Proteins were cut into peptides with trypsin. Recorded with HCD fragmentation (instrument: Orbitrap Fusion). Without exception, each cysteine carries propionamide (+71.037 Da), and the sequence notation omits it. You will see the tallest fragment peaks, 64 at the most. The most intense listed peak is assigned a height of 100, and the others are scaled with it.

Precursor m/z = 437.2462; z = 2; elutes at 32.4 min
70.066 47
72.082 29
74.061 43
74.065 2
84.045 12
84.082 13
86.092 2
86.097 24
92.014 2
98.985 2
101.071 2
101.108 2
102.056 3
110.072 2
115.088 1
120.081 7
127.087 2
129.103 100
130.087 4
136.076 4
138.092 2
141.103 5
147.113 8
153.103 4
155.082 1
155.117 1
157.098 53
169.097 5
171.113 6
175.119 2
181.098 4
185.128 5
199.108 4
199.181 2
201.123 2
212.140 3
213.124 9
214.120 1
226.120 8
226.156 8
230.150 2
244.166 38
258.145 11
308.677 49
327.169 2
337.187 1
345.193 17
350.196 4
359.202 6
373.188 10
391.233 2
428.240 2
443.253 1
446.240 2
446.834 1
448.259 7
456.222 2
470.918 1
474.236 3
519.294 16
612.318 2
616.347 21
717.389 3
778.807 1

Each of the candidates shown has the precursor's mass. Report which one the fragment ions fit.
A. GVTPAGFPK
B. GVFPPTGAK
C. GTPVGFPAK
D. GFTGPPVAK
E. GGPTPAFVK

A - GVTPAGFPK.

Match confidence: 99%
Annotated peaks: 70.066 [Imm-P]; 72.082 [Imm-V]; 74.061 [Imm-T]; 84.082 [Imm-K-NH3]; 101.108 [Imm-K]; 120.081 [Imm-F]; 129.103 [a(2)]; 130.087 [y(1)-NH3]; 141.103 [int PA-CO]; 147.113 [y(1)]; 157.098 [b(2)]; 169.097 [int PA]; 171.113 [int TP-CO]; 181.098 [int TP-H2O]; 199.108 [int TP]; 201.123 [int VT]; 226.120 [int PAG]; 226.156 [y(2)-H2O]; 230.150 [a(3)]; 244.166 [y(2)]; 258.145 [b(3)]; 308.677 [y(6)++]; 327.169 [int TPAG]; 337.187 [b(4)-H2O]; 350.196 [y(7)-H2O++]; 359.202 [y(7)++]; 373.188 [int PAGF]; 391.233 [y(3)]; 428.240 [precursor-H2O++]; 448.259 [y(4)]; 519.294 [y(5)]; 612.318 [b(7)-H2O]; 616.347 [y(6)]; 717.389 [y(7)]